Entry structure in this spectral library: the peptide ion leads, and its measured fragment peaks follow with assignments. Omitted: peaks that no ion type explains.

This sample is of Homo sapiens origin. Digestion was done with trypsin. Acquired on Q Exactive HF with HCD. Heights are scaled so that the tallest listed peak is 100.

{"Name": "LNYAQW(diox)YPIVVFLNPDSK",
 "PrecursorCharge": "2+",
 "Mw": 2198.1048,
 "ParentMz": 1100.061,
 "Mz": [1808.922,1720.852,1609.816,1592.825,1391.765,1263.594,1228.698,1181.554,1018.565,971.436,954.403,919.487,820.421,808.365,805.410,791.340,673.353,669.434,590.302,581.236,560.268,543.245,462.235,446.226,418.170,391.198,325.189,310.213,234.146,228.135,200.139,159.092],
 "i": [10.0,9.4,15.4,9.2,25.9,6.8,100.0,6.4,15.9,9.2,10.7,29.7,40.3,7.8,6.2,6.7,17.9,9.5,8.9,8.4,29.8,6.6,7.8,40.1,8.4,26.5,9.0,7.6,12.7,46.6,6.4,6.9],
 "annotation": ["y15","y14-NH3","y13","y13-NH3","y12","b10-NH3","y11","b9","y9","b7","b7-NH3","y8","y7","b6","y13++","b6-NH3","y6","internal PIVVFL","b5","internal YAQW(diox)","y5","y5-NH3","b4","y4","internal AQW(diox)","b3","internal LNP","internal PIV","y2","b2","a2","W immonium"]}
Reliability: fairly confident, 90%